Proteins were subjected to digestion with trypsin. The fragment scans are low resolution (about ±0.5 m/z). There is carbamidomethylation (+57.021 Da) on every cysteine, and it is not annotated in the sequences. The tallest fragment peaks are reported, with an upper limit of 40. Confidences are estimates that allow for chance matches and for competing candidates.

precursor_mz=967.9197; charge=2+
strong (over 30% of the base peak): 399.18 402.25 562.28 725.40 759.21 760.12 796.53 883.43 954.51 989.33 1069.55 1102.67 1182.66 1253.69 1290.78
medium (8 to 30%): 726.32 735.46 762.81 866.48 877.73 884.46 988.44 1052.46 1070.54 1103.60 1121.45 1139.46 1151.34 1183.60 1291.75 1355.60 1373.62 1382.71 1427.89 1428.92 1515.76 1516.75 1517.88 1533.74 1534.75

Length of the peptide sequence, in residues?
The peptide is 18 residues long.

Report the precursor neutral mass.
First m/z − 1.00728, then × 2: 1933.825 Da.

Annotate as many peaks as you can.
| m/z | ion |
|---|---|
| 402.25 | y4 |
| 562.28 | y5 +C |
| 725.40 | y6 +Y |
| 796.53 | y7 +A |
| 883.43 | y8 +S |
| 954.51 | y9 +A |
| 1069.55 | y10 +D |
| 1182.66 | y11 +L |
| 1253.69 | y12 +A |
| 1382.71 | y13 +E |
| 866.48 | b8 |
| 1139.46 | b11 +DAS |
| 1373.62 | b13 +AY |
| 1533.74 | b14 +C |
| 735.46 | b7-18 |
| 1121.45 | b11-18 |
| 1355.60 | b13-18 |
| 1515.76 | b14-18 |
| 1516.75 | b14-17 |
| 1052.46 | b10 or y10-17 |
| 726.32 | y6 M+1 |
| 884.46 | y8 M+1 |
| 1070.54 | y10 M+1 |
| 1183.60 | y11 M+1 |
| 1534.75 | b14 M+1 |

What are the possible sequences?
SSYSQEALDASAYCPGTK
Match probability: 99%

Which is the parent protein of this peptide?
Uncharacterized protein (CHLRE_03g205473v5, A0A2K3DZT0), residues 81 to 98.

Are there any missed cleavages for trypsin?
None.

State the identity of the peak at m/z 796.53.
mz=796.53; ion=y7; description=the last 7 residues (AYCPGTK), charge 1+

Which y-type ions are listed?
y4, y5, y6, y7, y8, y9, y10, y11, y12 and y13.